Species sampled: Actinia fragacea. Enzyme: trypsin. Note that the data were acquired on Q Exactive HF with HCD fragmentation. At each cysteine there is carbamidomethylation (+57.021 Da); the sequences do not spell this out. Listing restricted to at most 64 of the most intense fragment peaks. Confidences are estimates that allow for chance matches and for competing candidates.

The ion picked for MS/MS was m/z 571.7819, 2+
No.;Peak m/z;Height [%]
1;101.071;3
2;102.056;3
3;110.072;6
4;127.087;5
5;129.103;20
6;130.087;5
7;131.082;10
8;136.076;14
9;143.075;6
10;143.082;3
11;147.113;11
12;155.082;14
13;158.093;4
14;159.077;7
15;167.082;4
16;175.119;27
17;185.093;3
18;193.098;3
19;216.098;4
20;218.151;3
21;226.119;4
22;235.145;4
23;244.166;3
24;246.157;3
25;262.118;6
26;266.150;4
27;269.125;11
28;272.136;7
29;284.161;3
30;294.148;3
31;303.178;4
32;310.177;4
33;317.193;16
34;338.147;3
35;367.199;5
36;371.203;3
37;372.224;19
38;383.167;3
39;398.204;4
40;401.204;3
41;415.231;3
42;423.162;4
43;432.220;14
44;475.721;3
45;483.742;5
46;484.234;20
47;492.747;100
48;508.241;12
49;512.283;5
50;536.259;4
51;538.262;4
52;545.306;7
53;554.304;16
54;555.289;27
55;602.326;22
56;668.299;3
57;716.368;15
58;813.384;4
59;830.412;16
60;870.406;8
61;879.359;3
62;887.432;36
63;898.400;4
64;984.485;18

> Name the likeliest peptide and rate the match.
1. ASPGNNGLDAAR [confident, 99%]

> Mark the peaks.
m/z 175.119: y1
m/z 246.157: y2
m/z 317.193: y3
m/z 432.220: y4
m/z 545.306: y5
m/z 602.326: y6
m/z 716.368: y7
m/z 830.412: y8
m/z 887.432: y9
m/z 984.485: y10
m/z 492.747: y10^2+
m/z 536.259: y11^2+
m/z 159.077: b2
m/z 158.093: y1-NH3
m/z 813.384: y8-NH3
m/z 870.406: y9-NH3
m/z 483.742: y10-H2O^2+
m/z 484.234: y10-NH3^2+
m/z 131.082: a2
m/z 127.087: internal PG-CO
m/z 143.082: internal AA
m/z 155.082: internal PG
m/z 167.082: internal SP-H2O
m/z 185.093: internal SP
m/z 269.125: internal PGN
m/z 383.167: internal PGNN

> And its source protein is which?
Acidic mammalian chitinase-like (LOC116305530, A0A6P8IZG9, Actinia tenebrosa), residues 282 to 293; number of other genes with the same peptide: 1.

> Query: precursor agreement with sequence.
The theoretical m/z is 571.7811, which gives an error of +1.4 ppm.